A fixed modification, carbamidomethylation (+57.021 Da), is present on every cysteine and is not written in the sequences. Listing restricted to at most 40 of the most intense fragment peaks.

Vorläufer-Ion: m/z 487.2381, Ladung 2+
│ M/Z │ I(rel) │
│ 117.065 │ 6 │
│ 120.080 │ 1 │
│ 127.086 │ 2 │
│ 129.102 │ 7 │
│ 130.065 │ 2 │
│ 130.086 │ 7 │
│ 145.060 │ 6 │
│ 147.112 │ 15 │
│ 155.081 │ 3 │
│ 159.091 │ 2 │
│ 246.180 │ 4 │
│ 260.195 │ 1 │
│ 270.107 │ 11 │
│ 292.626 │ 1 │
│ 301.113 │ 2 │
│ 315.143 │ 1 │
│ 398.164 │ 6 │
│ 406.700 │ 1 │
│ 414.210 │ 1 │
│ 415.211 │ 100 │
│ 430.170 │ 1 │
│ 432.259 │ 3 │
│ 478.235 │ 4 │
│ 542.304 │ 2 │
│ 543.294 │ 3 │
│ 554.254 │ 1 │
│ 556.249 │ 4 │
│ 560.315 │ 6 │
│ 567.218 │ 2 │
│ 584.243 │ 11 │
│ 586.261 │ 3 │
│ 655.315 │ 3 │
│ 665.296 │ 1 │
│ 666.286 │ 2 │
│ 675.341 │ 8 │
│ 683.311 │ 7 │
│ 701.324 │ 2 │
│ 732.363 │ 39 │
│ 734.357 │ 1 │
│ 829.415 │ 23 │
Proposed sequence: GSPGDQWVK
Reliability: near certain
Modified residues: none
Formula: C43H64N12O14
Matched intensity: 92%
Bonds covered: 7 of 8
Source protein: m7GpppN-mRNA hydrolase (DCP2, Q8IU60)
Position in protein: 283-291
Species: Homo sapiens
Neutral mass: 972.462 Da
Order not fixed by the main ion series: G1-S2
Assignments: y1 (147.112), y2 (246.180), y3 (432.259), y4 (560.315), y5 (675.341), y6 (732.363), y7 (829.415), y7++ (415.211), b2 (145.060), y1-H2O (129.102), y1-NH3 (130.086), y4-H2O (542.304), y4-NH3 (543.294), y7-NH3++ (406.700), a2 (117.065), p-H2O++ (478.235), internal PG-CO (127.086), internal PG (155.081), internal PGD (270.107), internal GDQ (301.113), internal QW (315.143), internal PGDQ (398.164), internal QWV (414.210), internal DQW (430.170), internal PGDQW (584.243), internal PGDQWV (683.311), immonium W (159.091)

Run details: The specimen is from Homo sapiens. Precursor fragmentation: HCD.